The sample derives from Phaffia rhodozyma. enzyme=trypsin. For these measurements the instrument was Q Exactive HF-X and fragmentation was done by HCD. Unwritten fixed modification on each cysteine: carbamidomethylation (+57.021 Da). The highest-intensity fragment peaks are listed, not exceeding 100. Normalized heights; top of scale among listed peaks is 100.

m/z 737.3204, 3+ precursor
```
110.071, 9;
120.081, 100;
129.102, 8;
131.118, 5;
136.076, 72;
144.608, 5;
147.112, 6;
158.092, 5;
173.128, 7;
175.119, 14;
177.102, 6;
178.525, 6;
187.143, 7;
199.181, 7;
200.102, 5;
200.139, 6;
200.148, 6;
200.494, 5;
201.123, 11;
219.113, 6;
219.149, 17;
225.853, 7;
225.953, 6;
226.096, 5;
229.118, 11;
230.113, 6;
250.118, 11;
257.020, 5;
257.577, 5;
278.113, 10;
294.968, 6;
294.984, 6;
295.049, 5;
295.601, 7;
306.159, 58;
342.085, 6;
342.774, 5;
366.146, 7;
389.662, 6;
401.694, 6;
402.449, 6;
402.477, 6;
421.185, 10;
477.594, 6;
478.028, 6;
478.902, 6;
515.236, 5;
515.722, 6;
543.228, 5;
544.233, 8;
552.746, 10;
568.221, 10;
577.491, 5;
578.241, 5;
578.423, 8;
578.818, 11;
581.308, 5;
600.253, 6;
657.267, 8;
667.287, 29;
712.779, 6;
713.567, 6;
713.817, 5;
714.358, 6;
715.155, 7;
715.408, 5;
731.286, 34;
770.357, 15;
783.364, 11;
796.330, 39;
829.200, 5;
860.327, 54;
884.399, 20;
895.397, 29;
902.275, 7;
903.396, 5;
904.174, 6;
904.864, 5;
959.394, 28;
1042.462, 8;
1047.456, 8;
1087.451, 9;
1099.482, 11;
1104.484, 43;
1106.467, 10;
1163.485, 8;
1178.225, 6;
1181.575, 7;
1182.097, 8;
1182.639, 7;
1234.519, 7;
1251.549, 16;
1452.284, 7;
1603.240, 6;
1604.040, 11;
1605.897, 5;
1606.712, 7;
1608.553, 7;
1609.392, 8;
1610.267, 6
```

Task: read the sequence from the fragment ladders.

The precursor at m/z 737.3204, charge 3+, has a neutral mass of 2208.939 Da.

y ions read from the C-terminal end; the starting point is water plus a proton (19.018):
y1 175.119: +156.101 = R
y2 306.159: +131.040 = M
y3 421.185: +115.026 = D
y4 568.221: +147.036 = M(+15.99)
y5 731.286: +163.065 = Y
y6 860.327: +129.041 = E
y7 959.394: +99.067 = V
y8 1106.467: +147.073 = F
y9 1163.485: +57.018 = G
Remaining mass between the last y ion and MH+: 1046.46 = a stretch that the mass alone does not identify

For the b series, read from the N-terminus and start from a proton (1.007):
b2 278.113: +277.106 = possibly N + Y
b4 543.228: +265.115 = possibly H + Q
b5 600.253: +57.025 = G
b6 657.267: +57.014 = G
b7 770.357: +113.090 = L/I
b8 884.399: +114.042 = N
b9 1047.456: +163.057 = Y
b10 1104.484: +57.028 = G
b11 1251.549: +147.065 = F

From these steps alone: [277.106][265.115]GGLNYGFVEYM(+15.99)DMR. Any L could be I.

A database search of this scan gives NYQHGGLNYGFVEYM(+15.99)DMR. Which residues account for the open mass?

NY accounts for the 277.106 gap (calc. 277.106).
QH accounts for the 265.115 gap (calc. 265.117).
Whole peptide: calculated 2208.936 Da, measured 2208.939.

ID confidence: 99%
Labelled peaks:
175.119 → y1
306.159 → y2
421.185 → y3
568.221 → y4
731.286 → y5
366.146 → y5(2+)
860.327 → y6
959.394 → y7
1106.467 → y8
1163.485 → y9
278.113 → b2
543.228 → b4
600.253 → b5
657.267 → b6
770.357 → b7
884.399 → b8
1047.456 → b9
1104.484 → b10
552.746 → b10(2+)
1251.549 → b11
158.092 → y1-NH3
667.287 → y5-CH4SO
796.330 → y6-CH4SO
895.397 → y7-CH4SO
1042.462 → y8-CH4SO
1099.482 → y9-CH4SO
515.722 → b9-NH3(2+)
1087.451 → b10-NH3
544.233 → b10-NH3(2+)
1234.519 → b11-NH3
250.118 → a2
515.236 → a4
201.123 → internal-VE-CO
229.118 → internal-VE
110.071 → H immonium
120.081 → F immonium
136.076 → Y immonium